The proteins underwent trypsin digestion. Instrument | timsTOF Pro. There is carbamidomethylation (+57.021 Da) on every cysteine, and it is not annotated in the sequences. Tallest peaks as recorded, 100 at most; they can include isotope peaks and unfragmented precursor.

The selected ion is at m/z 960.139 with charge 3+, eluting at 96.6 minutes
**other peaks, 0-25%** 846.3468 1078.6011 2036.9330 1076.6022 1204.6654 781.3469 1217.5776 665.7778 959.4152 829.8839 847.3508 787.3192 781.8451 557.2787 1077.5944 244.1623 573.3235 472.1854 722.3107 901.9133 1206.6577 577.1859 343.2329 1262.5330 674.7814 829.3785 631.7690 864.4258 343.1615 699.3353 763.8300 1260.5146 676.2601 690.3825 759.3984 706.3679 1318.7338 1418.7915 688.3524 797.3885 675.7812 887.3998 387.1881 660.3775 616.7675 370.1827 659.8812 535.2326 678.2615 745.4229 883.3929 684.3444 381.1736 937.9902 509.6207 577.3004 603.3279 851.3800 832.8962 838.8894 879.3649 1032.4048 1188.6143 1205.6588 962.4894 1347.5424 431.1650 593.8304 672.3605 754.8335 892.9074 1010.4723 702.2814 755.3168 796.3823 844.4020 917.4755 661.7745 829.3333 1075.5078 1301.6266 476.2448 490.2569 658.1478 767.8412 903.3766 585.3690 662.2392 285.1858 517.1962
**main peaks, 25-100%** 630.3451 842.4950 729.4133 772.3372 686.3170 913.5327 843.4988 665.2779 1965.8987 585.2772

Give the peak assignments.
y2+ 244.16
y3+ 343.23
VGET internal 387.19
b4+ 472.19
a5+ 557.28
y5+ 573.32
b5+ 585.28
y11-H2O++ 593.83
y6+ 630.35
b6+ 686.32
y7+ 729.41
b7-NH3+ 829.33
y8+ 842.50
y8+ M+1 843.50
b7+ 846.35
b7+ M+1 847.35
b8+ 903.38
y9+ 913.53
b9+ 1032.40
y10+ 1076.60
y11+ 1204.67
y11+ M+1 1205.66
b11+ 1260.51
b12+ 1347.54
y13+ 1418.79
b17+ 1965.90
b18+ 2036.93

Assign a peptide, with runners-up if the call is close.
MENPLTCGEEVSITIQYAIVGETVPK, probability 0.99

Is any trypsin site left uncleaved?
The peptide contains none.

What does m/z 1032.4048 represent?
The peak at m/z 1032.4048 is b9+: the first 9 residues (MENPLTCGE), charge 1+.

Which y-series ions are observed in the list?
y2, y3, y5, y6, y7, y8, y9, y10, y11 and y13.

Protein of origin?
Alpha-2-macroglobulin (LOC106580921, A0A1S3NRT6, Salmo salar), residues 479 to 504; it is shared, with other genes numbering 1.